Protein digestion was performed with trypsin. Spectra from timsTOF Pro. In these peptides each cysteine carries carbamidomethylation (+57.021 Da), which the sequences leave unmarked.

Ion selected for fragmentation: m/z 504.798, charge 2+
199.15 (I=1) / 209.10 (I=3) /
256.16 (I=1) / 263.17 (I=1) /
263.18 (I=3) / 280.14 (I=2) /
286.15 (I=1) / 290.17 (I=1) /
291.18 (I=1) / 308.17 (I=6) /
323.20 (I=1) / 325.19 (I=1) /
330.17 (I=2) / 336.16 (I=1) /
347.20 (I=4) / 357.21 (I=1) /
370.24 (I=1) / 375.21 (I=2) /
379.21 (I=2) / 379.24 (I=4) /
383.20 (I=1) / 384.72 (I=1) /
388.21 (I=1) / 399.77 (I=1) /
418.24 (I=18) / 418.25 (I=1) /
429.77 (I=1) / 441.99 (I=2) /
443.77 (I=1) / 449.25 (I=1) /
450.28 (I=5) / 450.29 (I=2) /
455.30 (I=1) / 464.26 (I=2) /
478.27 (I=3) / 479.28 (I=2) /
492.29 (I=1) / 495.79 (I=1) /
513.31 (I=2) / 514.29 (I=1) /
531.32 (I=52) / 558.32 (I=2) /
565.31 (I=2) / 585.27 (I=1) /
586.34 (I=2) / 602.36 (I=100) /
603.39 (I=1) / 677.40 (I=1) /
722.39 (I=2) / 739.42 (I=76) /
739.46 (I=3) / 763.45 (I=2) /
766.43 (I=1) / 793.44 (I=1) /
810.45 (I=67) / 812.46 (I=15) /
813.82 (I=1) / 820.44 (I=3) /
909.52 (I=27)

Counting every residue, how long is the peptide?
The peptide has 10 residues.

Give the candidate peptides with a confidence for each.
VVAHALATAR (high, 99%)

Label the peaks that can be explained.
199.15 is b2, 209.10 is int(AH), 280.14 is int(AHA), 308.17 is int(VAH), 330.17 is y3-NH3, 347.20 is y3, 357.21 is int(ALAT), 379.21 is int(VAHA), 418.24 is y4, 450.28 is a5, 478.27 is b5, 495.79 is prec-H2O(2+), 513.31 is y5-H2O, 514.29 is y5-NH3, 531.32 is y5, 602.36 is y6, 722.39 is y7-NH3, 739.42 is y7, 763.45 is b8, 810.45 is y8, 909.52 is y9